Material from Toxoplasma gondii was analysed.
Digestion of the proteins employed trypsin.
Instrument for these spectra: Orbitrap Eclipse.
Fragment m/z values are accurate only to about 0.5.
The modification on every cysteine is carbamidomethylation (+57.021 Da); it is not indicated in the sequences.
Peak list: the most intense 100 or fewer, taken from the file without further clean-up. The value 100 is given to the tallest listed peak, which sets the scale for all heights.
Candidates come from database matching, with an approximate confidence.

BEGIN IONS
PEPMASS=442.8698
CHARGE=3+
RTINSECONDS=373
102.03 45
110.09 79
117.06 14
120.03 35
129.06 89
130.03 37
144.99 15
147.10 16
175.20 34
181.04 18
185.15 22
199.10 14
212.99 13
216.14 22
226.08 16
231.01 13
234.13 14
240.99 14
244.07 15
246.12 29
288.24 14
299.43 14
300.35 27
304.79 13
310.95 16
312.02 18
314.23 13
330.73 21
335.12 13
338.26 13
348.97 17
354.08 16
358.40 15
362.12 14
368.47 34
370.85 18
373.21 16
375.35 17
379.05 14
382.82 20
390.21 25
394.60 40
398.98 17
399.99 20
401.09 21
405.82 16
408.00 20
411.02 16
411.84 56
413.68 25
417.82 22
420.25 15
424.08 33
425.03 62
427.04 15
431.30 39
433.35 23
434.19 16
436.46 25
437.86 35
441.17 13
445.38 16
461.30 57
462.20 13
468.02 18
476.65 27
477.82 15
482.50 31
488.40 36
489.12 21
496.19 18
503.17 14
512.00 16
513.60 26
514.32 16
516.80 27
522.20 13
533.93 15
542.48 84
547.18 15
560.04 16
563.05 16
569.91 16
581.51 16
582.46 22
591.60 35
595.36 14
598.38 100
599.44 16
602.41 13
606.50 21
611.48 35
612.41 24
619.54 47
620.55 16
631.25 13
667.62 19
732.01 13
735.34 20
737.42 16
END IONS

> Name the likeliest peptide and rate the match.
NEGGFSHHASQR, probability 0.99

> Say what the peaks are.
ion	m/z
immonium H	110.09
immonium F	120.03
y1	175.20
a2	216.14
b2	244.07
y6++	368.47
y3	390.21
y7++	411.84
y4	461.30
y4 M+1	462.20
y10++	542.48
y5	598.38
y5 M+1	599.44
y6	735.34